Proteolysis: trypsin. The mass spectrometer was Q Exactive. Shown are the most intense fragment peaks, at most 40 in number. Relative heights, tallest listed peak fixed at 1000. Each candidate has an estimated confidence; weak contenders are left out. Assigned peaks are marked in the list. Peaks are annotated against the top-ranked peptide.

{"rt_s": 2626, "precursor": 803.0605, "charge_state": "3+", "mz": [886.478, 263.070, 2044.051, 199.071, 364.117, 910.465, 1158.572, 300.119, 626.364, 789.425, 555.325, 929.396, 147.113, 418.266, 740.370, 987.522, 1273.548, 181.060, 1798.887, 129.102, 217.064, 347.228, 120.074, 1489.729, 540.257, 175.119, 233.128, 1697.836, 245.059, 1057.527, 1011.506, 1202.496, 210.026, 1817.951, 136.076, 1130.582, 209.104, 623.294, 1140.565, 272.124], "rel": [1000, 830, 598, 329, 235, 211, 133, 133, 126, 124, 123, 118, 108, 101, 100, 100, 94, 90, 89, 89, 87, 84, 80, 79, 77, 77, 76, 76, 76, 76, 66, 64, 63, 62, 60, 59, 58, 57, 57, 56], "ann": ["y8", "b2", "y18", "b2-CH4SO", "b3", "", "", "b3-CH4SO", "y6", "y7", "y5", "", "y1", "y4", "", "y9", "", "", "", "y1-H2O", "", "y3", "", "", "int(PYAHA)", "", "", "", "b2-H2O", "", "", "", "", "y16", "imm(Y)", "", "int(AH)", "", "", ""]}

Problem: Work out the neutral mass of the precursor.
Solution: Take the m/z, subtract 1.00728, multiply what remains by 3, and you get 2406.160 Da.

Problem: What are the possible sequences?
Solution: M(ox)DTPELRPTTDFTPYAHATVK 0.99

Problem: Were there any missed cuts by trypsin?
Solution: Missed cleavages: none.

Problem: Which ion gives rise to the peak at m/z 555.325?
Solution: That's y5 at m/z 555.325, in other words the last 5 residues (HATVK), charge 1+.

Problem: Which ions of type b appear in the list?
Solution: b2 and b3.

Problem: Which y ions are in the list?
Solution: y1, y3, y4, y5, y6, y7, y8, y9, y16 and y18.